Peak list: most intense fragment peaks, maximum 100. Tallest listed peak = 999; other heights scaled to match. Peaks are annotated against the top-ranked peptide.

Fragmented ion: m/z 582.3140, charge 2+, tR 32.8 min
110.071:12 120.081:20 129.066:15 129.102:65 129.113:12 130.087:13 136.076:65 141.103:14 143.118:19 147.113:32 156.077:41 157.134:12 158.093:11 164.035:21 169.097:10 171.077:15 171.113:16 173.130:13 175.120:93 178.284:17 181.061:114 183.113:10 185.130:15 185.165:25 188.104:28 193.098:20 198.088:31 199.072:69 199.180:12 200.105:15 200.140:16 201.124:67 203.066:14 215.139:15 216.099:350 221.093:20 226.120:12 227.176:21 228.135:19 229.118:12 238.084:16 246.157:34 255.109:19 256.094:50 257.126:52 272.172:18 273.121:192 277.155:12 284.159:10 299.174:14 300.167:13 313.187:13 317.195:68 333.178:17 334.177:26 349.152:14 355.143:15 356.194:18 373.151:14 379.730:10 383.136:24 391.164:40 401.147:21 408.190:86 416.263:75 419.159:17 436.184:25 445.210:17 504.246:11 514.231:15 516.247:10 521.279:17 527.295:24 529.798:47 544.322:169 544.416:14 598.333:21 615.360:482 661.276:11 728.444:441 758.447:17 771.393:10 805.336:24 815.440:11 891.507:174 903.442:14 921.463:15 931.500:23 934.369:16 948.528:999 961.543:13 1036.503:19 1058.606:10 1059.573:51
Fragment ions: 129.113: Imm-R, 136.076: Imm-Y, 143.118: int VA-CO, 157.134: int LA-CO, 158.093: y1-NH3, 171.113: int VA, 175.120: y1, 185.130: int LA, 188.104: a2, 193.098: int GY-CO, 198.088: b2-H2O, 199.072: b2-NH3, 200.105: int AQ, 200.140: int QV-CO, 216.099: b2, 221.093: int GY, 228.135: int QV, 246.157: y2, 255.109: b3-H2O, 256.094: b3-NH3, 273.121: b3, 277.155: int YL, 299.174: int AQV, 300.167: y3-NH3, 313.187: int LAQ, 317.195: y3, 334.177: int GYL, 349.152: int QGY, 408.190: a4, 416.263: y4, 419.159: b4-NH3, 436.184: b4, 527.295: y5-NH3, 544.322: y5, 598.333: y6-NH3, 615.360: y6, 728.444: y7, 891.507: y8, 931.500: y9-NH3, 948.528: y9
Proposed peptide: SQGYLAQVAAR
Probability: 65%
Competing matches: SQGYIAQVAAR, probability 35%
Neutral mass: 1162.613 Da

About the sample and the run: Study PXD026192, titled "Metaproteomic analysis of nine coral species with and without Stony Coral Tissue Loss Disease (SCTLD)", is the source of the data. Sample conditions: organism: Pseudodiploria strigosa; material: coral nubbin (tissue with skeleton). Cleavage enzyme: trypsin. Analysis was carried out on Orbitrap Fusion Lumos.